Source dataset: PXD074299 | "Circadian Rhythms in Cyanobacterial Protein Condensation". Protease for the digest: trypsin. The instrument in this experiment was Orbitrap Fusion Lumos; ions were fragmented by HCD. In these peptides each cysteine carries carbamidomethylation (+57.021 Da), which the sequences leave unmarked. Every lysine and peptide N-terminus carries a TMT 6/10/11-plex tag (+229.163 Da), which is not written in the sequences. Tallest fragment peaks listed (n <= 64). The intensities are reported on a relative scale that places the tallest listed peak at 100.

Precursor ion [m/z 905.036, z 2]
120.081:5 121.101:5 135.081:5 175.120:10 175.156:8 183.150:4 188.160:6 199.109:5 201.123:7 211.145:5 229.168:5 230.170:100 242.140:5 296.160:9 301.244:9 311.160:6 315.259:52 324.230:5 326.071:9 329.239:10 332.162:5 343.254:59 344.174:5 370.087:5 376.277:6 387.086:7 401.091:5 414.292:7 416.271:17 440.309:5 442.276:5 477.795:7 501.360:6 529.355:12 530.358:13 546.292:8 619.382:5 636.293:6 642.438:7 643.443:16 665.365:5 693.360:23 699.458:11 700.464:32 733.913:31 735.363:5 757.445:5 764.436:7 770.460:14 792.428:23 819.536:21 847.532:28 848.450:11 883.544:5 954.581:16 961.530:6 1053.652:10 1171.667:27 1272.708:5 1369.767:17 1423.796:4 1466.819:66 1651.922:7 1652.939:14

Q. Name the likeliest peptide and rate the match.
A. LPPTPLILVGSMWR
Est. probability: 99%

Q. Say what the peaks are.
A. {"y1": 175.120, "cleaved tag": 230.170, "int(PPT)": 296.160, "a1": 315.259, "int(PLI)": 324.230, "b1": 343.254, "y2-NH3": 344.174, "b2": 440.309, "int(PPTPLI)": 619.382, "y5": 636.293, "y13(2+)": 733.913, "y6": 735.363, "y7": 848.450, "y8": 961.530, "y10": 1171.667, "y11": 1272.708, "y12": 1369.767, "y13": 1466.819}

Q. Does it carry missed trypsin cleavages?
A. No, none.